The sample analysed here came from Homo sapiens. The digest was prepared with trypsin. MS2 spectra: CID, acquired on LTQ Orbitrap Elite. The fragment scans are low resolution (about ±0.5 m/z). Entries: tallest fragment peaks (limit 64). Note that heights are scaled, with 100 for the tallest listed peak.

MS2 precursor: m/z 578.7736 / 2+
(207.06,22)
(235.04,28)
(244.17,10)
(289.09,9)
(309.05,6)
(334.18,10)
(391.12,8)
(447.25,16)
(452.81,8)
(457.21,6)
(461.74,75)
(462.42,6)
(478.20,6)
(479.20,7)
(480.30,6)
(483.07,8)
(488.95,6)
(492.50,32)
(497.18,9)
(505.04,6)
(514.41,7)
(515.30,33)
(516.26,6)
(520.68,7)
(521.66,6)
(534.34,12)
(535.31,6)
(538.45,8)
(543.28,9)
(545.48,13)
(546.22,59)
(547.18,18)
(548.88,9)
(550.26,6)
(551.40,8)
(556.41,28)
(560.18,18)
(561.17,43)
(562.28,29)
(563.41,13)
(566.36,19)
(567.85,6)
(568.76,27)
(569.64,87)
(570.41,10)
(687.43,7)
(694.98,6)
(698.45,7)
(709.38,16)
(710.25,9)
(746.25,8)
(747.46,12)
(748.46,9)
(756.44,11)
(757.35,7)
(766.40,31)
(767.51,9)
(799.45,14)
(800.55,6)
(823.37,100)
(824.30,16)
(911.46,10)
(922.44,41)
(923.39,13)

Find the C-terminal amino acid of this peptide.
Arginine (R).

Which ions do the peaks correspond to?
{"289.09": "y2 +NR", "447.25": "y4 +GT", "562.28": "y5 +D", "709.38": "y6 +F", "766.40": "y7 +G", "823.37": "y8 +G", "922.44": "y9 +V", "461.74": "y9^2", "497.18": "y10^2 +A", "235.04": "b2 +YA", "334.18": "b3 +V", "391.12": "b4 +G", "207.06": "a2", "569.64": "parent-H2O^2", "563.41": "y5 isotope", "767.51": "y7 isotope", "824.30": "y8 isotope", "923.39": "y9 isotope"}

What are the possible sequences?
#1 YAVGGFDGTNR	99%

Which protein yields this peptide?
Kelch-like ECH-associated protein 1 (KEAP1, Q14145), residues 473 to 483.